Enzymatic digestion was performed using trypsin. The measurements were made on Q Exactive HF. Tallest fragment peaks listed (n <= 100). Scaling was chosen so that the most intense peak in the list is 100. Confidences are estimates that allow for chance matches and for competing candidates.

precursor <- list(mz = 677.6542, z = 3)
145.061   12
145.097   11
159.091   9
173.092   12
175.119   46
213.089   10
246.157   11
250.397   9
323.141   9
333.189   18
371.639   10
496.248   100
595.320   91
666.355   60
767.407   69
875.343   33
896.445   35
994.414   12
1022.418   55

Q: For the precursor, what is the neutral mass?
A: 2029.941 Da; that is (m/z − 1.00728) times 3.

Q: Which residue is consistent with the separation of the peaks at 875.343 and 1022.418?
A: The distance between the peaks is 147.075, which fits the residue mass of phenylalanine (F), 147.068.

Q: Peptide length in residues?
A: Number of residues: 19.

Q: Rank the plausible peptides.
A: GSDDSGREAFLETAVYSAR, very high, 99%

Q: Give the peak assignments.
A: {"b2": 145.061, "int TA-CO": 145.097, "int TA": 173.092, "y1": 175.119, "y2": 246.157, "y3": 333.189, "y4": 496.248, "y5": 595.320, "y6": 666.355, "y7": 767.407, "b9": 875.343, "y8": 896.445, "b10": 1022.418}

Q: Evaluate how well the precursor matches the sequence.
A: The calculated value is m/z 677.6520, and the resulting error is +3.3 ppm.

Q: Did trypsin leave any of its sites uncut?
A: The count is 1, after R7.

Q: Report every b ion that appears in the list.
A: b2, b9 and b10.

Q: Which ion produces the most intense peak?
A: m/z 496.248 = y4; the last 4 residues (YSAR), charge 1+.